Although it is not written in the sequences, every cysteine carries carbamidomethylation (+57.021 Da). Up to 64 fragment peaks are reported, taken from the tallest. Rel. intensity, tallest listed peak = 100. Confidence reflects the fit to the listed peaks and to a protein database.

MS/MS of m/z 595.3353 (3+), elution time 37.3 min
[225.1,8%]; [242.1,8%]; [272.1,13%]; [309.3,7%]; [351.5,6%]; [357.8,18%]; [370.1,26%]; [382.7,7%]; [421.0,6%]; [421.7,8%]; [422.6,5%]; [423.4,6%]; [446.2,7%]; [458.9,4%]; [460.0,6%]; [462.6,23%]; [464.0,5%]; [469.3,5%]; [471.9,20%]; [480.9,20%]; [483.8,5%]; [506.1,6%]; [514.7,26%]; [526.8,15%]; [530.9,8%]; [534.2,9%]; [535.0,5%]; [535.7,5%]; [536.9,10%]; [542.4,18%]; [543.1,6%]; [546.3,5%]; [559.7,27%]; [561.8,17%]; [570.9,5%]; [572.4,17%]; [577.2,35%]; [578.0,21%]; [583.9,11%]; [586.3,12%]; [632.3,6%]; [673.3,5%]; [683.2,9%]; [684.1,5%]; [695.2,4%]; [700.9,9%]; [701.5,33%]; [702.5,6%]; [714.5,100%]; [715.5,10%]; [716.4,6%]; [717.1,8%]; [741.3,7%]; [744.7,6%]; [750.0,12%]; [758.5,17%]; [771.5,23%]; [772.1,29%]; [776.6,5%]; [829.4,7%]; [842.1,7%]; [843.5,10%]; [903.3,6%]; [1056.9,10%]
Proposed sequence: EIPVYVQLQPEEVLK
Confidence: high
Modified residues: none
Chemical formula: C83H134N18O25
Calculated mass: 1782.9768 Da
Precursor error: +4.1 ppm
Bond coverage: 6 of 14
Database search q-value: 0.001
Residues the ladder does not order: E1-I2, P3-V6, E11-K15
Peak identities:
b2-18 225.1
y2-18 242.1
y5(2+) 309.3
y6(2+) 357.8
y7(2+) 421.7
b8(2+) 471.9
b9-18(2+) 526.8
y9(2+) 542.4
b6 701.5
b6 13C 702.5
y6 714.5
y6 13C 715.5
y13(2+) 771.5
b7 829.4

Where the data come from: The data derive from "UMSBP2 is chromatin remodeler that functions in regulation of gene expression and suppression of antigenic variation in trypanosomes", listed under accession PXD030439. The sample was obtained from Trypanosoma brucei. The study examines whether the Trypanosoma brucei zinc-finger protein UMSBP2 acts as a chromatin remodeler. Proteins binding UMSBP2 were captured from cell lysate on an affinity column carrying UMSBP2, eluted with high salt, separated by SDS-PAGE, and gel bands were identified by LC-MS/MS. Sample details: material: cell lysate; treatment: affinity pull-down with TbUMSBP2 bait; extract: high-salt eluate, SDS-PAGE gel band, tryptic digest. Protein digestion was performed with trypsin. Note that the data were acquired on LTQ Orbitrap with CID fragmentation. Expect fragment mass errors of up to 0.5 m/z.